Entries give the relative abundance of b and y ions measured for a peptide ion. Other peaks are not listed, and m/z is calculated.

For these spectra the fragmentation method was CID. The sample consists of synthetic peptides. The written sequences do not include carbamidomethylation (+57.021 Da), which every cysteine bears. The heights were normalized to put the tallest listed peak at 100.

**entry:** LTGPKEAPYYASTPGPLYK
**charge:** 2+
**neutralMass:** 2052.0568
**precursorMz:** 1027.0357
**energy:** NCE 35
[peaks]
310.1761 1 y2+
369.2133 1 b4+
423.2602 1 y3+
467.2556 1 y9++
479.2556 2 b9++
497.3082 3 b5+
520.3130 6 y4+
560.7873 1 b10++
577.3344 4 y5+
596.3058 1 b11++
626.3508 8 b6+
674.3872 70 y6+
678.8453 1 y12++
690.3457 1 b13++
697.3879 28 b7+
714.3639 1 y13++
767.3828 1 b15++
775.4349 10 y7+
794.4407 2 b8+
815.9092 1 b16++
862.4669 15 y8+
872.4512 1 b17++
891.4590 12 y16++
933.5040 17 y9+
957.5040 6 b9+
970.4937 13 y18++
1096.5674 10 y10+
1120.5674 12 b10+
1191.6045 13 b11+
1259.6306 4 y11+
1278.6365 8 b12+
1356.6835 100 y12+
1379.6842 48 b13+
1427.7206 48 y13+
1476.7369 1 b14+
1533.7584 4 b15+
1556.7632 19 y14+
1630.8112 1 b16+
1684.8582 1 y15+
1743.8953 5 b17+
1781.9109 1 y16+
1838.9324 1 y17+
1906.9585 1 b18+
$$$$

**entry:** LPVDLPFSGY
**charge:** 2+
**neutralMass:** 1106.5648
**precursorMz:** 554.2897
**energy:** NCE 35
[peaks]
182.0812 11 y1+
211.1441 1 b2+
239.1026 10 y2+
310.2125 1 b3+
326.1347 14 y3+
425.2395 3 b4+
473.2031 2 y4+
538.3235 97 b5+
570.2559 100 y5+
635.3763 2 b6+
683.3399 2 y6+
782.4447 25 b7+
798.3668 3 y7+
869.4767 17 b8+
897.4352 1 y8+
926.4982 25 b9+
994.4880 1 y9+
$$$$

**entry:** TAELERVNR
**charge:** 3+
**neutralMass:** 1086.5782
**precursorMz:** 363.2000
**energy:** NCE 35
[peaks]
145.0846 89 y2++
173.0921 97 b2+
175.1190 2 y1+
194.6188 1 y3++
272.6693 11 y4++
289.1619 2 y2+
302.1347 11 b3+
337.1906 17 y5++
350.6848 2 b6++
388.2303 3 y3+
415.2187 2 b4+
458.2540 15 y7++
493.7725 100 y8++
544.2613 2 b5+
544.3314 2 y4+
700.3624 1 b6+
$$$$

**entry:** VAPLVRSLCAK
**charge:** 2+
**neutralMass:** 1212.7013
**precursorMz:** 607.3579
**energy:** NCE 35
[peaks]
171.1128 1 b2+
218.1499 1 y2+
268.1656 1 b3+
289.6520 1 y5++
362.2292 1 b7++
367.7025 1 y6++
378.1806 2 y3+
381.2496 1 b4+
417.2367 1 y7++
418.7713 1 b8++
473.7787 1 y8++
480.3181 1 b5+
491.2646 1 y4+
498.7866 1 b9++
522.3051 100 y9++
534.3051 1 b10++
557.8237 11 y10++
578.2966 2 y5+
636.4191 1 b6+
723.4512 1 b7+
734.3978 2 y6+
833.4662 3 y7+
836.5353 3 b8+
946.5502 1 y8+
996.5659 3 b9+
1043.6030 7 y9+
1067.6030 3 b10+
1114.6401 1 y10+
$$$$

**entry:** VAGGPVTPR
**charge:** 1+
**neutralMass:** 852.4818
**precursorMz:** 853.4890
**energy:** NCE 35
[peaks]
272.1717 69 y2+
285.1557 8 b4+
373.2194 25 y3+
382.2085 87 b5+
472.2878 4 y4+
481.2769 58 b6+
569.3406 49 y5+
582.3246 100 b7+
626.3621 58 y6+
679.3774 16 b8+
683.3835 67 y7+
754.4206 22 y8+
$$$$

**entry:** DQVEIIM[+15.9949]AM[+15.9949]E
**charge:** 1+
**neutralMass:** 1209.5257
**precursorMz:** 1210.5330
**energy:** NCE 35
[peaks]
343.1612 1 b3+
366.1329 5 y3+
472.2038 3 b4+
513.1683 31 y4+
585.2878 12 b5+
626.2524 40 y5+
698.3719 21 b6+
739.3365 18 y6+
845.4073 41 b7+
868.3791 16 y7+
916.4445 84 b8+
967.4475 12 y8+
1063.4799 100 b9+
1095.5061 4 y9+
$$$$